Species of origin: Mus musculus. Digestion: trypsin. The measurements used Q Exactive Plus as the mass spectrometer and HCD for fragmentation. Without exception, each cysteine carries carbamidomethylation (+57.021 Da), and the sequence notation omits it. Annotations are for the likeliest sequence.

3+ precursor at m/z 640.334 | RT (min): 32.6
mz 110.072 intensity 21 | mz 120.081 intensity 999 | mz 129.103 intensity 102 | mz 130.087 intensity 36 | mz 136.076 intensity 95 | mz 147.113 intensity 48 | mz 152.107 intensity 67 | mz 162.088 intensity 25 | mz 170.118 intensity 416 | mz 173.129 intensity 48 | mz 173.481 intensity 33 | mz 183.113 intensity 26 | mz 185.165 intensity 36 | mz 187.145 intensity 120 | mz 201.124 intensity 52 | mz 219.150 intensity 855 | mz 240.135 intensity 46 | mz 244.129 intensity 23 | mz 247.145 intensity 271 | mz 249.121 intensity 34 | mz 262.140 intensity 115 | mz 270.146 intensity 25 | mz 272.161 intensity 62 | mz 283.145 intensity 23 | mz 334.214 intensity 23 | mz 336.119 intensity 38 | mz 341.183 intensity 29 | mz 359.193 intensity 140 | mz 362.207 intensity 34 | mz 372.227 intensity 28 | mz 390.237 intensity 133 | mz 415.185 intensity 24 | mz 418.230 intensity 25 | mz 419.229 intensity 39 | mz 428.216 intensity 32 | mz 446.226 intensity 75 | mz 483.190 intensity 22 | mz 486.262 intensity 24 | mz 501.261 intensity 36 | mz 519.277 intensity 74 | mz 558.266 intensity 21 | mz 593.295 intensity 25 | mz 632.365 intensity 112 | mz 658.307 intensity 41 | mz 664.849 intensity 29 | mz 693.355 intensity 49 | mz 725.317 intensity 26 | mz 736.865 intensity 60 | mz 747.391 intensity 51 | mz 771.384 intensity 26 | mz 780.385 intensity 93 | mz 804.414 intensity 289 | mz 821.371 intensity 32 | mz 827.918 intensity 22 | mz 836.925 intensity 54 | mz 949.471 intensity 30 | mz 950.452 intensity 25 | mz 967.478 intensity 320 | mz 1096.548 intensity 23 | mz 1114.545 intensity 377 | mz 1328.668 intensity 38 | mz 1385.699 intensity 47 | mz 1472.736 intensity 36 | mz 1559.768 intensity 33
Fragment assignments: 147.113: y1 +K, 262.140: y2 +D, 390.237: y3 +K, 519.277: y4 +E, 632.365: y5 +L, 747.391: y6 +D, 804.414: y7 +G, 967.478: y8 +Y, 1114.545: y9 +F, 1328.668: y10 +K[hydroxyisobutyryl], 664.849: y10^2, 1385.699: y11 +G, 693.355: y11^2, 1472.736: y12 +S, 736.865: y12^2, 1559.768: y13 +S, 780.385: y13^2, 836.925: y14^2 +L, 247.145: b2 +FV, 129.103: y1-18, 130.087: y1-17, 244.129: y2-18, 372.227: y3-18, 501.261: y4-18, 949.471: y8-18, 950.452: y8-17, 1096.548: y9-18, 771.384: y13-18^2, 827.918: y14-18^2, 219.150: a2, 173.129: int LS-28, 183.113: int LS-18, 201.124: int LS, 272.161: int GK[hydroxyisobutyryl], 334.214: int K[hydroxyisobutyryl]F-28, 336.119: int YGD, 341.183: int SGK[hydroxyisobutyryl]-18, 359.193: int SGK[hydroxyisobutyryl], 362.207: int K[hydroxyisobutyryl]F, 415.185: int GDLE, 419.229: int GK[hydroxyisobutyryl]F, 446.226: int SSGK[hydroxyisobutyryl], 483.190: int FYGD, 120.081: imm F, 136.076: imm Y
Rank 1: FVLSSGK[hydroxyisobutyryl]FYGDLEKDK
How sure: 90%
Modified residues: hydroxyisobutyrylation on K7 | Calculated mass: 1917.9724 Da | Intensity explained: 83% | Species: Mus musculus